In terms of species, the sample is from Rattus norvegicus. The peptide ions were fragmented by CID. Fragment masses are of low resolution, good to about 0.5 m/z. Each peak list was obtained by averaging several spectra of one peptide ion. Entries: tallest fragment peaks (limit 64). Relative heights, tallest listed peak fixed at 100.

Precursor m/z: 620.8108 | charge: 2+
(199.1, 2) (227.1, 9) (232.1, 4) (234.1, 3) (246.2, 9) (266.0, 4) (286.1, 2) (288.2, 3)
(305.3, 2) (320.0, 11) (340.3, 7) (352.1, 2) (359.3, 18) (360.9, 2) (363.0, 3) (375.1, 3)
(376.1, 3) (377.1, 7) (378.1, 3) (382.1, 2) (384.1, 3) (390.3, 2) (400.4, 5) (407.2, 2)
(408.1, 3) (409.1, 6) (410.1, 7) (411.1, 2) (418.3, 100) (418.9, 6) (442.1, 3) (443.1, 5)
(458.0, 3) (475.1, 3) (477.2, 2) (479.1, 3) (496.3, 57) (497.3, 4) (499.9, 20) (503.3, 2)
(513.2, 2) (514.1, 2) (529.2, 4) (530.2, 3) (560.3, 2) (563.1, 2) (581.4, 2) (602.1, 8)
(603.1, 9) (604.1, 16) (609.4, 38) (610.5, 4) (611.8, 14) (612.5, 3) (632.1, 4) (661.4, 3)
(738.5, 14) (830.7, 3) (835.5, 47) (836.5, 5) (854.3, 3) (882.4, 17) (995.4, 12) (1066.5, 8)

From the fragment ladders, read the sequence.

The precursor appears at m/z 620.8108 with charge 2+; its neutral mass is 1239.607 Da.

The y series is read from the C-terminus and starts from water plus a proton (19.018):
y2 246.2: +227.2 = a gap that fits A + R, or K/Q + V, or L/I + N (order open)
y3 359.3: +113.1 = L/I
y4 496.3: +137.0 = H
y5 609.4: +113.1 = L/I
y6 738.5: +129.1 = E
y7 835.5: +97.0 = P
Remaining mass between the last y ion and MH+: 405.1 = an unread stretch

b ladder, starting at 1.007 for a proton, read from the N-terminus:
b ion 503.3: +502.3 = an unread stretch
b ion 882.4: +379.1 = an unread stretch
b ion 995.4: +113.0 = L/I
b ion 1066.5: +71.1 = A
From the last b ion to the whole peptide (MH+ - H2O): 156.1 = R

Together the steps give <gap 405.1>PELHLAR, with each open stretch written as its mass. L stands for leucine or isoleucine, which have the same mass.

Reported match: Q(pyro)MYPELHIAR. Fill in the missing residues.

Q(pyro)MY accounts for the 405.1 gap (calc. 405.136).
Its calculated mass is 1239.607 Da, and the precursor gives 1239.607.

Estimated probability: 99%
Labelled peaks: y2 = 246.2, y3 = 359.3, y4 = 496.3, y5 = 609.4, y5(2+) = 305.3, y6 = 738.5, y7 = 835.5, y7(2+) = 418.3, y8(2+) = 499.9, b4 = 503.3, b7 = 882.4, b8 = 995.4, b9 = 1066.5, precursor-H2O(2+) = 611.8, y4 13C = 497.3, y5 13C = 610.5, y7 13C = 836.5